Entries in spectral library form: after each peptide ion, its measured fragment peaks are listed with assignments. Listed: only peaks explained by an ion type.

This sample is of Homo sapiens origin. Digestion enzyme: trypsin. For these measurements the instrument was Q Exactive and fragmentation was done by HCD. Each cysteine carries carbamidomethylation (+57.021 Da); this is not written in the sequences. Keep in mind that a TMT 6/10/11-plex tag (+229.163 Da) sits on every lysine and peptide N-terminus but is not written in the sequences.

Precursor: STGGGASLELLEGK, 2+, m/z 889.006
230.170[100] "tag ion"
289.207[12] "a1"
317.202[30] "b1"
376.275[31] "y1"
390.254[10] "a2"
418.250[15] "b2"
433.297[76] "y2"
475.271[13] "b3"
532.292[11] "b4"
544.328[3] "y3-H2O"
562.340[37] "y3"
589.314[20] "b5"
632.355[12] "a6"
660.351[27] "b6"
675.423[28] "y4"
719.387[7] "a7"
729.372[7] "b7-H2O"
747.383[39] "b7"
788.508[30] "y5"
832.472[7] "a8"
842.458[8] "b8-H2O"
860.466[22] "b8"
880.000[18] "p-H2O²⁺"
899.538[5] "y6-H2O"
917.549[16] "y6"
961.516[8] "a9"
989.508[71] "b9"
1030.638[8] "y7"
1074.597[5] "a10"
1102.591[37] "b10"
1117.667[14] "y8"
1188.698[5] "y9"
1215.673[22] "b11"
1245.726[8] "y10"
1302.747[5] "y11"
1316.728[3] "a12"
1344.719[18] "b12"
1359.769[8] "y12"
1401.736[5] "b13"
1460.812[10] "y13"
Estimated probability: 0.99

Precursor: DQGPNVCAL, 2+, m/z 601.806
132.102[9] "y1"
133.043[15] "imm. C(cam)"
203.139[8] "y2"
204.080[16] "CA-CO internal"
212.103[14] "PN internal"
230.171[8] "tag ion"
232.075[12] "CA internal"
260.106[2] "VC internal"
345.197[28] "b1"
363.168[9] "y3"
445.261[5] "a2"
473.256[24] "b2"
502.282[4] "a3"
512.267[2] "b3-H2O"
513.251[10] "b3-NH3"
530.277[67] "b3"
627.331[4] "b4"
713.379[13] "a5"
723.366[2] "b5-H2O"
724.346[5] "b5-NH3"
741.373[100] "b5"
812.448[19] "a6"
840.442[20] "b6"
972.477[2] "a7"
1000.475[1] "b7"
Estimated probability: 0.99